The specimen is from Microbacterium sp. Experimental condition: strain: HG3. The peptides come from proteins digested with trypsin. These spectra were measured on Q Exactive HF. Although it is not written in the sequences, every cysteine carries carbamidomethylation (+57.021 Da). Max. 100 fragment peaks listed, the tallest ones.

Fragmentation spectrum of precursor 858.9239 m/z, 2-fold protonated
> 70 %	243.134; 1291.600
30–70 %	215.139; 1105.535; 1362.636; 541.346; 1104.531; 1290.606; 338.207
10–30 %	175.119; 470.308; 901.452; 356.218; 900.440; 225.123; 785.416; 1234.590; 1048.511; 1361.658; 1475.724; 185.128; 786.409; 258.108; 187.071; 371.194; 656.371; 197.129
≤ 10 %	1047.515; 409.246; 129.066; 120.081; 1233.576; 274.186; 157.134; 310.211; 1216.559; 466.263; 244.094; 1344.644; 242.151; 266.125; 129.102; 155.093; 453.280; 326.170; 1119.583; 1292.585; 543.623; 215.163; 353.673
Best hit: ELLAGQ[+0.9840]GFDEDAPVVR (confident, 98%)
Modified residues: deamidation on Q6
Molecular formula: C75H117N19O27
Precursor mass error: -2.0 ppm
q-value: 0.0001
Measured neutral mass: 1715.833 Da
Order not shown by the fragments: E1-L2, P13-V14
Ions assigned: y1 (175.119); y2 (274.186); y4 (470.308); y5 (541.346); y6 (656.371); y7 (785.416); y8 (900.440); y9 (1047.515); y10 (1104.531); y11 (1233.576); y12 (1290.606); b2 (243.134); b3 (356.218); y4-NH3 (453.280); y11-NH3 (1216.559); b2-H2O (225.123); b3-H2O (338.207); b4-H2O (409.246); b5-H2O (466.263); a2 (215.139); internal AG (129.066); internal LA-CO (157.134); internal LA (185.128); internal GQ[+0.9840] (187.071); internal PV (197.129); internal LAG (242.151); internal GQ[+0.9840]G (244.094); internal AGQ[+0.9840] (258.108); internal LAGQ[+0.9840] (371.194); F immonium (120.081)